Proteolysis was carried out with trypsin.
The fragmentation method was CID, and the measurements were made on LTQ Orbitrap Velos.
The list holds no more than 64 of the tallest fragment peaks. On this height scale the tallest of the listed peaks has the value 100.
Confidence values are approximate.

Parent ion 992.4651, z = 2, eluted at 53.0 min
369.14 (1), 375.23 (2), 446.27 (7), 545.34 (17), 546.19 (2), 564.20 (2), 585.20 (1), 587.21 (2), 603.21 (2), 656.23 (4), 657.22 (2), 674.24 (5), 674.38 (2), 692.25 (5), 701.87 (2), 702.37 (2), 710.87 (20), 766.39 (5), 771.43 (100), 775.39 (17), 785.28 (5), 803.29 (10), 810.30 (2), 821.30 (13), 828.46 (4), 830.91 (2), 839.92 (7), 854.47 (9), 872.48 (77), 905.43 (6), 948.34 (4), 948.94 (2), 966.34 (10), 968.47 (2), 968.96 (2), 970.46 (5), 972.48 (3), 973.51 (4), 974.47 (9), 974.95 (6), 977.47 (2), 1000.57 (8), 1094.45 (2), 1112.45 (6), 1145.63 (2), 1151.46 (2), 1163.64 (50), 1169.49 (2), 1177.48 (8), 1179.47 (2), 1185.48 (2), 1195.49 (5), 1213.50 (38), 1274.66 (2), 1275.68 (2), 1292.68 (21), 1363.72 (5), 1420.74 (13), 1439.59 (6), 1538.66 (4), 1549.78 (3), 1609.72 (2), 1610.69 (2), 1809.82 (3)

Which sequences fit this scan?
SSMEEGAEYKTPEVASIR [99%]

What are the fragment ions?
| m/z | ion |
|---|---|
| 375.23 | y3 |
| 446.27 | y4 |
| 545.34 | y5 |
| 546.19 | b5-H2O |
| 564.20 | b5 |
| 603.21 | b6-H2O |
| 674.24 | b7-H2O |
| 674.38 | y6 |
| 692.25 | b7 |
| 701.87 | y13-H2O 2+ |
| 702.37 | y13-H2O 2+ M+1 |
| 710.87 | y13 2+ |
| 766.39 | y14-H2O 2+ |
| 771.43 | y7 |
| 775.39 | y14 2+ |
| 803.29 | b8-H2O |
| 821.30 | b8 |
| 830.91 | y15-H2O 2+ |
| 839.92 | y15 2+ |
| 854.47 | y8-H2O |
| 872.48 | y8 |
| 905.43 | y16 2+ |
| 948.94 | y17 2+ |
| 966.34 | b9-H2O |
| 1000.57 | y9 |
| 1112.45 | b10 |
| 1145.63 | y10-H2O |
| 1163.64 | y10 |
| 1195.49 | b11-H2O |
| 1213.50 | b11 |
| 1274.66 | y11-H2O |
| 1292.68 | y11 |
| 1363.72 | y12 |
| 1420.74 | y13 |
| 1439.59 | b13 |
| 1538.66 | b14 |
| 1549.78 | y14 |
| 1809.82 | b17 |

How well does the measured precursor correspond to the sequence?
The calculated m/z equals 992.4700; accordingly, the error equals -5.0 ppm.

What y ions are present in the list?
y3, y4, y5, y6, y7, y8, y9, y10, y11, y12, y13, y14, y15, y16 and y17.

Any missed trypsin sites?
Cleavage did not occur after K10; the total is 1.